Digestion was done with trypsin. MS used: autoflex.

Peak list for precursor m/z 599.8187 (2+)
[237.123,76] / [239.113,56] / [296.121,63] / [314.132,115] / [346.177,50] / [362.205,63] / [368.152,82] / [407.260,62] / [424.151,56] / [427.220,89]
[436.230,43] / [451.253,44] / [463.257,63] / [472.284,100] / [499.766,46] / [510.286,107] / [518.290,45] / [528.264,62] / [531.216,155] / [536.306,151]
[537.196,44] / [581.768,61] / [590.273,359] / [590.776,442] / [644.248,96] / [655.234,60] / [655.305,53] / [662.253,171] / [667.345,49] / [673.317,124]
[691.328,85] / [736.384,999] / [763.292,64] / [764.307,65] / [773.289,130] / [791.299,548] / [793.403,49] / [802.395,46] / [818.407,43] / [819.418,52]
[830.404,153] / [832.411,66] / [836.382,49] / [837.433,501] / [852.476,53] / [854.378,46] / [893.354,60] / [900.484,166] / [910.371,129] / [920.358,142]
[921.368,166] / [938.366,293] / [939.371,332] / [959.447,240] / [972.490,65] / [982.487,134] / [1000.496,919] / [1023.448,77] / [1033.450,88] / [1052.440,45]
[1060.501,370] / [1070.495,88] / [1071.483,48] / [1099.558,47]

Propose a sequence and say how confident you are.
VVYTPESLYK (secure, 99%)

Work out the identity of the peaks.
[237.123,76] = ? / [239.113,56] = ? / [296.121,63] = int PES-H2O / [314.132,115] = int PES / [346.177,50] = ? / [362.205,63] = b_3+ / [368.152,82] = ? / [407.260,62] = ? / [424.151,56] = ? / [427.220,89] = int PESL
[436.230,43] = ? / [451.253,44] = ? / [463.257,63] = b_4+ / [472.284,100] = ? / [499.766,46] = ? / [510.286,107] = y_4+ / [518.290,45] = ? / [528.264,62] = ? / [531.216,155] = ? / [536.306,151] = ?
[537.196,44] = ? / [581.768,61] = ? / [590.273,359] = ? / [590.776,442] = ? / [644.248,96] = ? / [655.234,60] = ? / [655.305,53] = ? / [662.253,171] = ? / [667.345,49] = ? / [673.317,124] = ?
[691.328,85] = ? / [736.384,999] = y_6+ / [763.292,64] = ? / [764.307,65] = ? / [773.289,130] = ? / [791.299,548] = ? / [793.403,49] = ? / [802.395,46] = ? / [818.407,43] = ? / [819.418,52] = y_7-H2O+
[830.404,153] = ? / [832.411,66] = ? / [836.382,49] = ? / [837.433,501] = y_7+ / [852.476,53] = ? / [854.378,46] = ? / [893.354,60] = ? / [900.484,166] = ? / [910.371,129] = ? / [920.358,142] = ?
[921.368,166] = ? / [938.366,293] = ? / [939.371,332] = ? / [959.447,240] = ? / [972.490,65] = ? / [982.487,134] = y_8-H2O+ / [1000.496,919] = y_8+ / [1023.448,77] = ? / [1033.450,88] = ? / [1052.440,45] = ?
[1060.501,370] = ? / [1070.495,88] = ? / [1071.483,48] = ? / [1099.558,47] = y_9+
Probable second peptide in the scan: HTEYMEFLK (2+), giving 239.113 [b_2+], 368.152 [b_3+], 407.260 [y_3+], 531.216 [b_4+], 536.306 [y_4+], 662.253 [b_5+], 667.345 [y_5+], 791.299 [b_6+], 830.404 [y_6+], 938.366 [b_7+], 959.447 [y_7+], 1060.501 [y_8+]